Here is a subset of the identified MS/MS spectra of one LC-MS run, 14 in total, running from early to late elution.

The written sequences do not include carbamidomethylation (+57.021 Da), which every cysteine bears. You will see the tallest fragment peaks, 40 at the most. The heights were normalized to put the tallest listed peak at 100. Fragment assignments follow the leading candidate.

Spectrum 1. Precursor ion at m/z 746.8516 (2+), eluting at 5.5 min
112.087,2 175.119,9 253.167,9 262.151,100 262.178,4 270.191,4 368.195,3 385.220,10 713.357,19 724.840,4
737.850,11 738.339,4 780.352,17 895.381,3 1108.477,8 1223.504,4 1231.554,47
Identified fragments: 175.119 [y1 +R], 262.151 [y2 +S], 780.352 [y7], 895.381 [y8 +D], 1108.477 [y11 +AAA], 1223.504 [y12 +D], 270.191 [b2 +LR], 385.220 [b3 +D], 713.357 [b7], 1231.554 [b12], 253.167 [b2-NH3], 368.195 [b3-NH3], 737.850 [p-H2O^2+], 738.339 [p-NH3^2+], 112.087 [immonium R-NH3]
Top candidate: LRDAAADTTNSDSR (prob. 90%)
Neutral mass: 1491.689 Da

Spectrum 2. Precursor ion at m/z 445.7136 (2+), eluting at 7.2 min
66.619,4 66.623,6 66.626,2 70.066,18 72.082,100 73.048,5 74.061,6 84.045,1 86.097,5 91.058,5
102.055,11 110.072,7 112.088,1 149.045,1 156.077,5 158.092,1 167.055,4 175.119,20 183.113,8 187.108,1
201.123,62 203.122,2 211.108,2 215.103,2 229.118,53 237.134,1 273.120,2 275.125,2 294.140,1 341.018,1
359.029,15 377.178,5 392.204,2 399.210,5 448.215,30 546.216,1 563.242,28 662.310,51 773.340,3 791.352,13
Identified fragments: 175.119 [y1 +R], 377.178 [y3 +SD], 448.215 [y4 +A], 563.242 [y5 +D], 662.310 [y6 +V], 791.352 [y7 +E], 229.118 [b2 +VE], 158.092 [y1-NH3], 273.120 [y2-NH3], 546.216 [y5-NH3], 773.340 [y7-H2O], 211.108 [b2-H2O], 201.123 [a2], 187.108 [internal VD-CO], 215.103 [internal VD], 72.082 [immonium V], 84.045 [immonium E-H2O], 102.055 [immonium E], 112.088 [immonium R-NH3]
Top candidate: VEVDASDR (prob. 99%)
Neutral mass: 889.413 Da

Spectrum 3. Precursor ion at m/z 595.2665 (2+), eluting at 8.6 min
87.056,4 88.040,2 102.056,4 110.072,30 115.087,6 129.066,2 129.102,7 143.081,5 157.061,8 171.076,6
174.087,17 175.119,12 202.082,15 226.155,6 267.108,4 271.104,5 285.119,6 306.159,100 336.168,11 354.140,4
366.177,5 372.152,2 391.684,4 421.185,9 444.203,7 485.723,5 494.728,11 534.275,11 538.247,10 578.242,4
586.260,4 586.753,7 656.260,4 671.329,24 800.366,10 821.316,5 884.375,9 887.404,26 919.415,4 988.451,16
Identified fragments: 175.119 [y1 +R], 306.159 [y2 +M], 421.185 [y3 +D], 534.275 [y4 +I], 671.329 [y5 +H], 336.168 [y5^2+], 800.366 [y6 +E], 887.404 [y7 +S], 444.203 [y7^2+], 988.451 [y8 +T], 494.728 [y8^2+], 538.247 [y9^2+ +S], 202.082 [b2 +NS], 656.260 [b6], 884.375 [b8 +ID], 391.684 [y6-H2O^2+], 485.723 [y8-H2O^2+], 285.119 [b3-H2O], 372.152 [b4-H2O], 87.056 [a1], 174.087 [a2], 586.260 [p-H2O^2+], 586.753 [p-NH3^2+], 267.108 [internal EH], 354.140 [internal SEH], 366.177 [internal HID], 88.040 [immonium D], 102.056 [immonium E], 110.072 [immonium H]
Top candidate: NSTSEHIDMR (prob. 99%)
Neutral mass: 1188.518 Da

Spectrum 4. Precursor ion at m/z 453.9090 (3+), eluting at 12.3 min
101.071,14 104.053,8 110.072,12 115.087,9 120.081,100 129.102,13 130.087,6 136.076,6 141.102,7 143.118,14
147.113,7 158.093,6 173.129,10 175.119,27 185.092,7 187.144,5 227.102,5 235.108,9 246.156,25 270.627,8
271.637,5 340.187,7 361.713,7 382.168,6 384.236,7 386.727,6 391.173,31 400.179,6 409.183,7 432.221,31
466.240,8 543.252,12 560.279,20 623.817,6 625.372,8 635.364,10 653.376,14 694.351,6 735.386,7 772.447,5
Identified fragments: 175.119 [y1 +R], 246.156 [y2 +A], 432.221 [y4 +GE], 560.279 [y5 +Q], 623.817 [y11^2+], 384.236 [b3 +LNR], 653.376 [b6 +PAT], 158.093 [y1-NH3], 543.252 [y5-NH3], 271.637 [y5-H2O^2+], 635.364 [b6-H2O], 101.071 [immonium Q], 120.081 [immonium F]
Top candidate: LNRPATFQGEAR (prob. 99%)
Neutral mass: 1358.705 Da

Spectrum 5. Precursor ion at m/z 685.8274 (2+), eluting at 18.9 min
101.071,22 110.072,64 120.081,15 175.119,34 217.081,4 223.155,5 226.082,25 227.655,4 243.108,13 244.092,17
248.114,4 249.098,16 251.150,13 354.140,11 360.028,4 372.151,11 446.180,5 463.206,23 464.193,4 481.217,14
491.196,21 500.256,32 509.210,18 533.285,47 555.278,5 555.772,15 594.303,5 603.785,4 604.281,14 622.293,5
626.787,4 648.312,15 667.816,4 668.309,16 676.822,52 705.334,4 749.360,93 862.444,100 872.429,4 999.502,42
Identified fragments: 175.119 [y1 +R], 533.285 [y4 +MNL], 648.312 [y5 +D], 749.360 [y6 +T], 862.444 [y7 +L], 999.502 [y8 +H], 500.256 [y8^2+], 244.092 [b2 +EN], 372.151 [b3 +Q], 509.210 [b4 +H], 622.293 [b5 +L], 555.278 [y9-H2O^2+], 555.772 [y9-NH3^2+], 226.082 [b2-H2O], 354.140 [b3-H2O], 491.196 [b4-H2O], 604.281 [b5-H2O], 705.334 [b6-H2O], 481.217 [a4], 594.303 [a5], 676.822 [p-H2O^2+], 217.081 [internal TD], 223.155 [internal HL-CO], 243.108 [internal NQ], 251.150 [internal HL], 101.071 [immonium Q], 110.072 [immonium H]
Top candidate: ENQHLTDMNLR (prob. 99%)
Neutral mass: 1369.640 Da

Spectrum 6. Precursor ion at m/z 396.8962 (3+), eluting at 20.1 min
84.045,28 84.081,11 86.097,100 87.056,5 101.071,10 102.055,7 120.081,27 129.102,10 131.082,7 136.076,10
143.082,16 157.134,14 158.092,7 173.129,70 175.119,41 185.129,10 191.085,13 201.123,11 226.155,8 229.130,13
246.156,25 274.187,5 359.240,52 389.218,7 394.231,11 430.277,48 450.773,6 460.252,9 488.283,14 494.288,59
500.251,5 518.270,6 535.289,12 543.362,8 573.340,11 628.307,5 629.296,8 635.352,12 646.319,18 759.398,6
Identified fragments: 175.119 [y1 +R], 246.156 [y2 +A], 359.240 [y3 +I], 430.277 [y4 +A], 543.362 [y5 +L], 226.155 [b2 +KP], 389.218 [b3 +Y], 646.319 [b5 +EQ], 759.398 [b6 +L], 158.092 [y1-NH3], 229.130 [y2-NH3], 500.251 [b4-H2O], 628.307 [b5-H2O], 629.296 [b5-NH3], 157.134 [internal LA-CO], 185.129 [internal LA], 84.045 [immonium E-H2O], 84.081 [immonium K-NH3], 86.097 [immonium L/I], 101.071 [immonium Q], 102.055 [immonium E], 136.076 [immonium Y]
Top candidate: KPYEQLAIAR (prob. 99%)
Neutral mass: 1187.667 Da

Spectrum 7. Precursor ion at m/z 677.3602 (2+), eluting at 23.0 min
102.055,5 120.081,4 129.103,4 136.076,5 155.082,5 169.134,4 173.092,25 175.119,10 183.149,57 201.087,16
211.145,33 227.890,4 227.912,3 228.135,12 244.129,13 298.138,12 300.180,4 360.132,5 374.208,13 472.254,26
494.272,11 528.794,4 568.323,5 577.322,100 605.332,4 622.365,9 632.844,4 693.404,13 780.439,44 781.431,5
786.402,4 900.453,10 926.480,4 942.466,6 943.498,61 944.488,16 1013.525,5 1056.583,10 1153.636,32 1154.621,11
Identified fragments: 175.119 [y1 +R], 494.272 [y4 +ATF], 622.365 [y5 +K], 693.404 [y6 +A], 780.439 [y7 +S], 943.498 [y8 +Y], 472.254 [y8^2+], 1056.583 [y9 +I], 528.794 [y9^2+], 1153.636 [y10 +P], 577.322 [y10^2+], 201.087 [b2 +AE], 298.138 [b3 +P], 926.480 [y8-NH3], 173.092 [a2], 183.149 [internal PI-CO], 211.145 [internal PI], 374.208 [internal PIY], 102.055 [immonium E], 120.081 [immonium F], 136.076 [immonium Y]
Top candidate: AEPIYSAKATFR (prob. 99%)
Neutral mass: 1352.706 Da

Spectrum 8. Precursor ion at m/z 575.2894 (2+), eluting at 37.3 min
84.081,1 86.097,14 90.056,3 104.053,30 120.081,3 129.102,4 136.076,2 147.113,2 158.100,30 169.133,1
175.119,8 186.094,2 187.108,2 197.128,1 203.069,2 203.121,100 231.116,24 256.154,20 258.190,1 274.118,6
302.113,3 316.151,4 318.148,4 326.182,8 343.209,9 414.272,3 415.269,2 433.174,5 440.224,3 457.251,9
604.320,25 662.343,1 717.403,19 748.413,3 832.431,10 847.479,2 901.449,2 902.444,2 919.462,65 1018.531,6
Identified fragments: 175.119 [y1 +R], 343.209 [y3 +PA], 457.251 [y4 +N], 604.320 [y5 +F], 717.403 [y6 +I], 832.431 [y7 +D], 919.462 [y8 +S], 1018.531 [y9 +V], 231.116 [b2 +MV], 318.148 [b3 +S], 433.174 [b4 +D], 326.182 [y3-NH3], 440.224 [y4-NH3], 901.449 [y8-H2O], 902.444 [y8-NH3], 203.121 [a2], 187.108 [internal VS], 316.151 [internal SDI], 86.097 [immonium L/I], 104.053 [immonium M], 120.081 [immonium F]
Top candidate: MVSDIFNPAR (prob. 99%)
Neutral mass: 1148.564 Da

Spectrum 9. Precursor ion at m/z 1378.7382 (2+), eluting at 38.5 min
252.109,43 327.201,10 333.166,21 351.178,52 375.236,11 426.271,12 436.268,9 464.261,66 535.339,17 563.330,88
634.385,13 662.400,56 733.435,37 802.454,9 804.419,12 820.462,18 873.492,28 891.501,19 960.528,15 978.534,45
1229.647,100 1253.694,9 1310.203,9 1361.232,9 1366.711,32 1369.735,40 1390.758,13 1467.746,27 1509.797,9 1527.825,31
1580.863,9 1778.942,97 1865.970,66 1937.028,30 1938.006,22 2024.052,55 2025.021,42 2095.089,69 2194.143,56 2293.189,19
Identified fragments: 375.236 [y3 +LSR], 804.419 [y7], 1229.647 [y11], 1366.711 [y12 +H], 1467.746 [y13 +T], 1580.863 [y14 +L], 1778.942 [y16 +PT], 1865.970 [y17 +S], 1937.028 [y18 +A], 2024.052 [y19 +S], 2095.089 [y20 +A], 2194.143 [y21 +V], 2293.189 [y22 +V], 1310.203 [y25^2+ +NVL], 252.109 [b2 +HN], 351.178 [b3 +V], 464.261 [b4 +L], 563.330 [b5 +V], 662.400 [b6 +V], 733.435 [b7 +A], 820.462 [b8 +S], 891.501 [b9 +A], 978.534 [b10 +S], 1390.758 [b14], 1527.825 [b15 +H], 333.166 [b3-H2O], 802.454 [b8-H2O], 873.492 [b9-H2O], 960.528 [b10-H2O], 1509.797 [b15-H2O], 436.268 [a4], 1369.735 [p-H2O^2+], 327.201 [internal NVL], 426.271 [internal NVLV]
Top candidate: HNVLVVASASPTLTHPSQLTAQELSR (prob. 99%)
Neutral mass: 2755.462 Da

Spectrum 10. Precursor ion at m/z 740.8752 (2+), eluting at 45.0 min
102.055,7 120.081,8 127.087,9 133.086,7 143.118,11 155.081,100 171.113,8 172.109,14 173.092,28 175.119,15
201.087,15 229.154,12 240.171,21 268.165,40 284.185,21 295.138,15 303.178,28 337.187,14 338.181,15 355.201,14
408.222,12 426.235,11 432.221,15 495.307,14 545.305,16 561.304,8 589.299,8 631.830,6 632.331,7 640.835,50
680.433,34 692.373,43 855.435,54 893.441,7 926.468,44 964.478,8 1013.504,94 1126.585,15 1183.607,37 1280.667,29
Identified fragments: 175.119 [y1 +R], 303.178 [y2 +Q], 432.221 [y3 +E], 545.305 [y4 +I], 692.373 [y5 +F], 855.435 [y6 +Y], 926.468 [y7 +A], 1013.504 [y8 +S], 1126.585 [y9 +L], 1183.607 [y10 +G], 1280.667 [y11 +P], 640.835 [y11^2+], 201.087 [b2 +AE], 631.830 [y11-H2O^2+], 173.092 [a2], 127.087 [internal PG-CO], 143.118 [internal GL-CO], 155.081 [internal PG], 171.113 [internal GL], 268.165 [internal PGL], 426.235 [internal PGLSA], 589.299 [internal PGLSAY], 102.055 [immonium E], 120.081 [immonium F], 632.331 [y11-H2O^2+ isotope]
Top candidate: AEPGLSAYFIEQR (prob. 99%)
Neutral mass: 1479.736 Da

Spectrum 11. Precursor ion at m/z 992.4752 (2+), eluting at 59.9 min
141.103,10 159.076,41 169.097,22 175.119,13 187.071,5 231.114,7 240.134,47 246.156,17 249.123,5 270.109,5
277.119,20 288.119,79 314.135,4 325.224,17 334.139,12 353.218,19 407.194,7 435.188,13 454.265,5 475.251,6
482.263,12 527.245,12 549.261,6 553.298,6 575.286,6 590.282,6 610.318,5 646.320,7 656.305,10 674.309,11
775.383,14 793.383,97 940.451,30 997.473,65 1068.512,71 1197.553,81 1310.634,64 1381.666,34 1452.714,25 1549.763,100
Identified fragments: 175.119 [y1 +R], 246.156 [y2 +A], 549.261 [y5 +SSE], 793.383 [y7 +PF], 940.451 [y8 +F], 997.473 [y9 +G], 1068.512 [y10 +A], 1197.553 [y11 +E], 1310.634 [y12 +L], 1381.666 [y13 +A], 1452.714 [y14 +A], 1549.763 [y15 +P], 775.383 [y15^2+], 159.076 [b2 +TG], 288.119 [b3 +E], 435.188 [b4 +F], 674.309 [b7 +PAA], 270.109 [b3-H2O], 656.305 [b7-H2O], 407.194 [a4], 646.320 [a7], 141.103 [internal PA-CO], 169.097 [internal PA], 187.071 [internal GE], 240.134 [internal PAA], 249.123 [internal EF-CO], 277.119 [internal EF], 334.139 [internal GEF], 353.218 [internal PAAL], 482.263 [internal PAALE], 553.298 [internal PAALEA]
Top candidate: TGEFPAALEAGFPFSSEAR (prob. 99%)
Neutral mass: 1982.936 Da

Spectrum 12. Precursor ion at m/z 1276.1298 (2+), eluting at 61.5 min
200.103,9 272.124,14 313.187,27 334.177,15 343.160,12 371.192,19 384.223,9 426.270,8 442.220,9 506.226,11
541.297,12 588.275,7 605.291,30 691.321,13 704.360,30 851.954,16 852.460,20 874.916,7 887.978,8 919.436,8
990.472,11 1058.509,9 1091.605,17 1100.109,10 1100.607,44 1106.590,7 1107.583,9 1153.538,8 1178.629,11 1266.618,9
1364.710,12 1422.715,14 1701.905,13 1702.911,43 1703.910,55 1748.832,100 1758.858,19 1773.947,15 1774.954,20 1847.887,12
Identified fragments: 691.321 [y7], 919.436 [y9 +LD], 990.472 [y10 +A], 1153.538 [y11 +Y], 1266.618 [y12 +L], 1422.715 [y14 +GV], 1748.832 [y18], 874.916 [y18^2+], 1847.887 [y19 +V], 371.192 [b4], 541.297 [b6 +VA], 704.360 [b7 +Y], 272.124 [internal VDG], 334.177 [internal VAY], 343.160 [internal DGVA]
Top candidate: VVDGVAYVPGGDGVLYALDAASGEEK (prob. 90%)
Neutral mass: 2550.245 Da

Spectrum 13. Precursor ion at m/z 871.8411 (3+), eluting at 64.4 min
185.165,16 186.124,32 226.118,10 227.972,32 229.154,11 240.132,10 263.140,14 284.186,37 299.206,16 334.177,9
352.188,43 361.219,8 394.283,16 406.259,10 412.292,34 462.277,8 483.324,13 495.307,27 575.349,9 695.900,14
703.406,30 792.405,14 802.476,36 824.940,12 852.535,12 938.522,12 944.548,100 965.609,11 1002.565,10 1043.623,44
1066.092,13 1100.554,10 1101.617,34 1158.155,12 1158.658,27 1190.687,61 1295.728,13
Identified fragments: 361.219 [y3 +VSR], 575.349 [y5 +TL], 703.406 [y6 +Q], 802.476 [y7 +V], 944.548 [y9 +AA], 1043.623 [y10 +V], 1190.687 [y11 +F], 1066.092 [y19^2+], 1101.617 [y20^2+ +A], 1158.155 [y21^2+ +L], 299.206 [b3 +IGK], 412.292 [b4 +L], 483.324 [b5 +A], 852.535 [b8 +QQL], 965.609 [b9 +L], 1295.728 [b12 +SNE], 394.283 [b4-H2O], 186.124 [internal GK], 1158.658 [y21^2+ isotope]
Top candidate: IGKLAQQLLSNEKFVAAVQTLVSR (prob. 99%)
Neutral mass: 2612.501 Da

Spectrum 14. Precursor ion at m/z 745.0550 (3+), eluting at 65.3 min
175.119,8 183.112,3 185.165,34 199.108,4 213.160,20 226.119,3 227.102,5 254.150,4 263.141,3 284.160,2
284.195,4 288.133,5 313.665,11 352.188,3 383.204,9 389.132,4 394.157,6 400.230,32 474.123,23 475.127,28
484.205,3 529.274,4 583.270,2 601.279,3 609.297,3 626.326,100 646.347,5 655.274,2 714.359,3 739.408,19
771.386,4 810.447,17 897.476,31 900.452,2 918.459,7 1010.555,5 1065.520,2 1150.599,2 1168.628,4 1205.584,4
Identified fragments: 175.119 [y1 +R], 400.230 [y3 +PQ], 529.274 [y4 +E], 626.326 [y5 +P], 313.665 [y5^2+], 739.408 [y6 +L], 810.447 [y7 +A], 897.476 [y8 +S], 1010.555 [y9 +L], 1168.628 [y11 +GT], 213.160 [b2 +VI], 284.195 [b3 +A], 601.279 [b6 +DDS], 714.359 [b7 +I], 771.386 [b8 +G], 918.459 [b9 +F], 1065.520 [b10 +F], 383.204 [y3-NH3], 609.297 [y5-NH3], 1150.599 [y11-H2O], 583.270 [b6-H2O], 900.452 [b9-H2O], 1205.584 [b12-H2O], 185.165 [a2], 199.108 [internal PE-CO], 226.119 [internal PQ], 227.102 [internal PE], 389.132 [internal ADDS]
Top candidate: VIADDSIGFFGTLSALPEPQR (prob. 99%)
Neutral mass: 2232.143 Da

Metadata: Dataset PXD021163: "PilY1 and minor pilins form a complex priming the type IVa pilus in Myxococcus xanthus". The biological material was derived from Myxococcus xanthus DK 1622. The sample: strain: DK1622 derivative. Peptides were produced with trypsin as the protease. Acquisition was done on Q Exactive.